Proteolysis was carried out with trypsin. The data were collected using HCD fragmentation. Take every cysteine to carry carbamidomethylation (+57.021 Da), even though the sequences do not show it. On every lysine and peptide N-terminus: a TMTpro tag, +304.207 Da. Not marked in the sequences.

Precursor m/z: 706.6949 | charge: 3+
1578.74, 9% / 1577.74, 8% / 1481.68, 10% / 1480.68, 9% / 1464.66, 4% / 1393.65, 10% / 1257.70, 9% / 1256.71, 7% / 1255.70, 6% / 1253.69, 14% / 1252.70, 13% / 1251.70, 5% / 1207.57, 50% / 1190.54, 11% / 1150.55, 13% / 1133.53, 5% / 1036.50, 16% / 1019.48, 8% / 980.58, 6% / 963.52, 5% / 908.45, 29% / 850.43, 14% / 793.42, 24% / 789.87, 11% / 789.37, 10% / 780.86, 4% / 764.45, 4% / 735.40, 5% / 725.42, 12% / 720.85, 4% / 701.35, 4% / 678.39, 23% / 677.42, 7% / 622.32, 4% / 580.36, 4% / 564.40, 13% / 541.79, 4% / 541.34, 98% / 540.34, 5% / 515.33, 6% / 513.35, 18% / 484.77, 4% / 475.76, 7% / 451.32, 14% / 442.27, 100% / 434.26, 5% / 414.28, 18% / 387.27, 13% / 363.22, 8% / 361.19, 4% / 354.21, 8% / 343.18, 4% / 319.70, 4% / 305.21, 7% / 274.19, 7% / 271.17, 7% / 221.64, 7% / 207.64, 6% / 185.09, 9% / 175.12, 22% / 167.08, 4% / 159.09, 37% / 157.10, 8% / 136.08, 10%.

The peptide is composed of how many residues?
Residue count: 15.

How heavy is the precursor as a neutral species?
The calculation (m/z − 1.00728) × 3 returns 2117.063 Da.

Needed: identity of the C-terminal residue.
Arginine (R).

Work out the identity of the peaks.
136.08 imm(Y)
157.10 internal-PS-CO
159.09 imm(W)
167.08 internal-PS-H2O
175.12 y1
185.09 internal-PS
221.64 b1++
271.17 b2++
274.19 y2
305.21 cleaved tag
319.70 b3++
354.21 b4-H2O++
363.22 b4++
387.27 y3
414.28 a1
442.27 b1
475.76 b6-H2O++
484.77 b6++
513.35 a2
515.33 y4
541.34 b2
541.79 b7++
678.39 y5
720.85 b10++
725.42 b4
780.86 y13-NH3++
789.37 y13++
789.87 y13++ iso1
793.42 y6
908.45 y7
1019.48 y8-NH3
1036.50 y8
1133.53 y9-NH3
1150.55 y9
1190.54 y10-NH3
1207.57 y10
1393.65 y11
1480.68 y12
1481.68 y12 iso1
1577.74 y13
1578.74 y13 iso1

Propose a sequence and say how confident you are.
- HVPSWGNQDDYQLVR (0.99)

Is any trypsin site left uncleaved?
Missed cleavages: none.

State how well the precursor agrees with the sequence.
With a calculated m/z of 706.6944, the error comes to +0.7 ppm.

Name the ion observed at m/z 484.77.
For m/z 484.77, the assignment is b6++: the first 6 residues (HVPSWG), charge 2+.

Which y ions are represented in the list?
y1, y2, y3, y4, y5, y6, y7, y8, y9, y10, y11, y12 and y13.